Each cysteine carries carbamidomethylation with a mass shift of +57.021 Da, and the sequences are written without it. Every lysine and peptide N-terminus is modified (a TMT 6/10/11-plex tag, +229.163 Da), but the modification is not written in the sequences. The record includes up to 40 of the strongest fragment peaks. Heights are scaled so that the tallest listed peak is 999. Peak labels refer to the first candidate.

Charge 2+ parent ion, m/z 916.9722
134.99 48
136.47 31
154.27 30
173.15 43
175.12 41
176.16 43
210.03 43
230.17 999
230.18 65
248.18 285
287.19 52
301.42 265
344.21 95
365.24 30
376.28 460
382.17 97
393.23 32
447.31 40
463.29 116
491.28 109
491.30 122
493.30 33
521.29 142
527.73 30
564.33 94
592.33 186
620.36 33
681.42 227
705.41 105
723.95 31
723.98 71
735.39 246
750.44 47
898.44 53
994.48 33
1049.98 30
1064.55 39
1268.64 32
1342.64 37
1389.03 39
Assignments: tag ion 230.17, b1 287.19, b2 344.21, y1 376.28, a3 463.29, b3 491.28, y2 491.30, a4 564.33, b4 592.33, b5 705.41, y5 898.44, b8 1064.55, b10 1342.64
Suggested sequence: GGFTLTEEYDDK, 0.99
Molecular formula: C76[13C]8H127N15[15N]2O28 | Theoretical neutral mass: 1831.9246 Da | Mass error: +2.9 ppm | Stretches of unproven order: T6-E7, Y9-D10

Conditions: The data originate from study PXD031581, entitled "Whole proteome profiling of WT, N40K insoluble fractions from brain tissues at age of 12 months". The sample was taken from Mus musculus. Conditions of this sample: run type: fraction series; material: hippocampus; time: 12 months of age; extract: RIPA-insoluble fraction (8 M urea, 2% SDS); tmt mix: wild type and N40K transgenic; fraction: 36. enzyme=trypsin. Note that the data were acquired on Q Exactive HF with HCD fragmentation.